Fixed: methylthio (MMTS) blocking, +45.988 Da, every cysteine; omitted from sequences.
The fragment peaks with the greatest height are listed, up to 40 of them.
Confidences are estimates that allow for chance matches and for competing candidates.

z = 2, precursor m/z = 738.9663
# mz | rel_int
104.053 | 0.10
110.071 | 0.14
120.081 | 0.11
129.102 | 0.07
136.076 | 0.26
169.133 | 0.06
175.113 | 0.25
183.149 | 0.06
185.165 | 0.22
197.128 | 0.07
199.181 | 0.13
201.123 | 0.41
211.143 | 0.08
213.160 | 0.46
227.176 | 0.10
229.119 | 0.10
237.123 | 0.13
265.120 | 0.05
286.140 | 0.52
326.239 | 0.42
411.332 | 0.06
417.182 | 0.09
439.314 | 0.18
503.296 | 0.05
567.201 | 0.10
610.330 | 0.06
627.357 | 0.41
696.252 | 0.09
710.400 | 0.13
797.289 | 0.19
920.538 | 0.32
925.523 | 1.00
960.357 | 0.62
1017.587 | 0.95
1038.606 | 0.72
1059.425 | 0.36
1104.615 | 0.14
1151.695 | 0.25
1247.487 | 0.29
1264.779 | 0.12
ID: LVLILGQLPNLQR
Match confidence: 0.90
Competing matches: n/a
Bonds covered: 5 of 12
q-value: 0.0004
Measured neutral mass: 1475.918 Da
Residues the ladder does not order: L1-V2, G6-L8, P9-R13
Assignments:
627.36  y5
925.52  y8 +GQL
1038.61  y9 +L
1151.70  y10 +I
1264.78  y11 +L
213.16  b2 +LV
610.33  y5-NH3
185.17  a2
Probably mixed in: DIGMVYTEQCDR (2+), giving b2 229.12, b3 286.14, b4 417.18, y4 567.20, y6 797.29, y7 960.36, y8 1059.43, y10 1247.49

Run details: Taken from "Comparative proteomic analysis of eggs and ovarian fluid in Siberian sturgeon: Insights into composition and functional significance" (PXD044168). Sampled organism(s): Acipenser baerii. Comparative proteomic study of eggs and ovarian fluid collected from the same five hormonally stimulated Siberian sturgeon females in the spawning season. The aim was to characterise the protein composition of both materials and identify differentially abundant proteins and their functions. Enzyme: trypsin. Recorded on Orbitrap Exploris 480.